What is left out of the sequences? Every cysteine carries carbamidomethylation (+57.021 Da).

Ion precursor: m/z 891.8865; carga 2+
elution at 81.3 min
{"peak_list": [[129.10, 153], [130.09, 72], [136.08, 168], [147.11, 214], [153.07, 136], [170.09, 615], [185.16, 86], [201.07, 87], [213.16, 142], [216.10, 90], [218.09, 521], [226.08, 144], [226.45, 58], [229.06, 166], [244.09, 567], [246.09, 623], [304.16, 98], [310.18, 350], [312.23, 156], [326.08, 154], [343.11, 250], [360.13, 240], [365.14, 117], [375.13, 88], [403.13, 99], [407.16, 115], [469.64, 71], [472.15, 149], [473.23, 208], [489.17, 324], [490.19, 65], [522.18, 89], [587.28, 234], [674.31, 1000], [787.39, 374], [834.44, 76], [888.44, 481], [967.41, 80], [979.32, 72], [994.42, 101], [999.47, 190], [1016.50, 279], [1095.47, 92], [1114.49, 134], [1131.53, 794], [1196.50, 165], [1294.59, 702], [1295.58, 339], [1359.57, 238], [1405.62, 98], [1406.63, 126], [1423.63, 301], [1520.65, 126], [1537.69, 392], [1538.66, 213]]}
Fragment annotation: {"129.10": "y1-H2O", "130.09": "y1-NH3", "136.08": "imm(Y)", "147.11": "y1", "216.10": "int NE-CO", "218.09": "a2", "226.08": "int NE-H2O", "229.06": "b2-NH3", "244.09": "int NE", "246.09": "b2", "310.18": "y2", "343.11": "b3-NH3", "360.13": "b3", "365.14": "int SNY", "375.13": "int MNE", "407.16": "int NEY", "472.15": "b4-NH3", "473.23": "y3", "489.17": "b4", "587.28": "y4", "674.31": "y5", "787.39": "y6", "888.44": "y7", "999.47": "y8-NH3", "1016.50": "y8", "1114.49": "y9-NH3", "1131.53": "y9", "1294.59": "y10", "1405.62": "y11-H2O", "1406.63": "y11-H2O M+1", "1423.63": "y11", "1520.65": "y12-NH3", "1537.69": "y12"}
Possible sequences:
  NMNEYDQTISNYYK, 0.99
Calculated mass: 1781.7567 Da
Bond coverage: 12 of 13
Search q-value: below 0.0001
Source protein: NfrA (BATR1942_16965, A0ABM5M2L0)
Residues: 197-210
Residues the ladder does not order: N1-M2

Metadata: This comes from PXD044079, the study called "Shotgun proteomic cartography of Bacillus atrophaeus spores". Origin (species): Bacillus atrophaeus ATCC 9372. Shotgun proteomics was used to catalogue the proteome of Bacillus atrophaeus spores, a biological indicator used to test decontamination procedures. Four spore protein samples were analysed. Experimental condition: strain: ATCC 9372; material: spores; extract: SDS-PAGE single band, trypsin digest. The peptides result from digestion with trypsin. MS/MS acquired on Q Exactive HF.